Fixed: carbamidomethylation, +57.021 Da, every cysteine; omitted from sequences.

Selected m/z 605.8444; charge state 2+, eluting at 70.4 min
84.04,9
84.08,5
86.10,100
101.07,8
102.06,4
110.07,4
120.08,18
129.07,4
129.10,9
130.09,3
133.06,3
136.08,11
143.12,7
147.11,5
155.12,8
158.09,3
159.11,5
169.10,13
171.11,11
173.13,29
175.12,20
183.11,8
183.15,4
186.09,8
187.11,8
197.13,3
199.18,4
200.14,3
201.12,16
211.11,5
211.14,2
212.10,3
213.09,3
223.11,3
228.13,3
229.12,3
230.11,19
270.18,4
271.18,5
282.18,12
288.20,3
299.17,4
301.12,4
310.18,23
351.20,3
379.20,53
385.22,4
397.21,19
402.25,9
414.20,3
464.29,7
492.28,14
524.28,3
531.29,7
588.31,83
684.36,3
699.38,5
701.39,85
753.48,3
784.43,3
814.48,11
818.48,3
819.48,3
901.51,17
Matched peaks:
mz,ion
175.12,y1 +R
288.20,y2 +I
402.25,y3 +N
531.29,y4 +E
588.31,y5 +G
701.39,y6 +L
351.20,y6^2
814.48,y7 +I
901.51,y8 +S
211.11,b2 +[Gln->pyro-Glu]-QV
310.18,b3 +V
397.21,b4 +S
158.09,y1-NH3
271.18,y2-NH3
385.22,y3-NH3
684.36,y6-NH3
379.20,b4-H2O
492.28,b5-H2O
84.04,a1
183.11,a2
282.18,a3
143.12,internal LG-CO
159.11,internal VS-CO
169.10,internal VS-H2O
171.11,internal LG
173.13,internal SI-CO
187.11,internal VS
200.14,internal NI-CO
201.12,internal SI
228.13,internal NI
301.12,internal GEN
414.20,internal LGEN
86.10,immonium L/I
101.07,immonium Q
102.06,immonium E
First choice: [Gln->pyro-Glu]-QVVSILGENIR [0.99]
Formula: C53H91N15O17; Intensity explained: 79%; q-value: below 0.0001; Protein's organism: Phaeodactylum tricornutum; Neutral mass: 1209.674 Da; Residues whose order the peaks leave open: Q1-V2

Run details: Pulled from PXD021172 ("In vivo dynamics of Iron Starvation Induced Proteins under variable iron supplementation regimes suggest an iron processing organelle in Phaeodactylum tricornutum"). The sample originates from Phaeodactylum tricornutum. Sample details: material: cells. Proteins were proteolysed with trypsin. What were the spectra measured on? Q Exactive Plus.